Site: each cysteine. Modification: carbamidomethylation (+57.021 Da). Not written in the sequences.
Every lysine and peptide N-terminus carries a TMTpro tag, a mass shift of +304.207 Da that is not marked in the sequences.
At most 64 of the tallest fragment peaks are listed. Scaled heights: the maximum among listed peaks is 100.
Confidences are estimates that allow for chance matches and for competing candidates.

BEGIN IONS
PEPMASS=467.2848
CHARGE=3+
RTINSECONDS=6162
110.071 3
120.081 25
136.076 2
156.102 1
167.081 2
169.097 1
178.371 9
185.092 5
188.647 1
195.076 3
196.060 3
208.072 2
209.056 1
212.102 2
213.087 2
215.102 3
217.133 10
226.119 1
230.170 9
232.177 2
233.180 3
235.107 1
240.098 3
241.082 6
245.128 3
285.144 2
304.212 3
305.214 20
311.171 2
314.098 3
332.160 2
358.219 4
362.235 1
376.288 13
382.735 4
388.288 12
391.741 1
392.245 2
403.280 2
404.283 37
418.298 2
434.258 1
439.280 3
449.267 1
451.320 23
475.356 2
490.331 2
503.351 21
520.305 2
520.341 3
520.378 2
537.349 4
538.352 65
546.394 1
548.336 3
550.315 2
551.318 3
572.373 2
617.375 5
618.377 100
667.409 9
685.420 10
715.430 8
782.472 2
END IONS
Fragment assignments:
- 451.320: y1 +K
- 538.352: y2 +S
- 685.420: y3 +F
- 782.472: y4 +P
- 391.741: y4++
- 404.283: b1 +V
- 503.351: b2 +V
- 618.377: b3 +D
- 715.430: b4 +P
- 520.341: y2-H2O
- 667.409: y3-H2O
- 382.735: y4-H2O++
- 376.288: a1
- 475.356: a2
- 185.092: internal-DP-CO
- 213.087: internal-DP
- 215.102: internal-VD
- 217.133: internal-PF-CO
- 235.107: internal-FS
- 245.128: internal-PF
- 332.160: internal-PFS
- 120.081: immonium F
- 305.214: intact tag
Possible peptides: {"VVDPFSK": "confident"}
Calculated mass: 1398.8368 Da; Matched intensity: 76%; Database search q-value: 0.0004; Measured neutral mass: 1398.833 Da; Order not fixed by the main ion series: none

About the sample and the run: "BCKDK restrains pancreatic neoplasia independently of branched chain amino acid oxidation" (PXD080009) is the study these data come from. The sample originates from Mus musculus. Experimental condition: material: pancreas tissue; extract: phosphopeptide enrichment (Fe-NTA). Cleavage enzyme: trypsin. Precursors were fragmented using HCD; instrument: Orbitrap Fusion Lumos.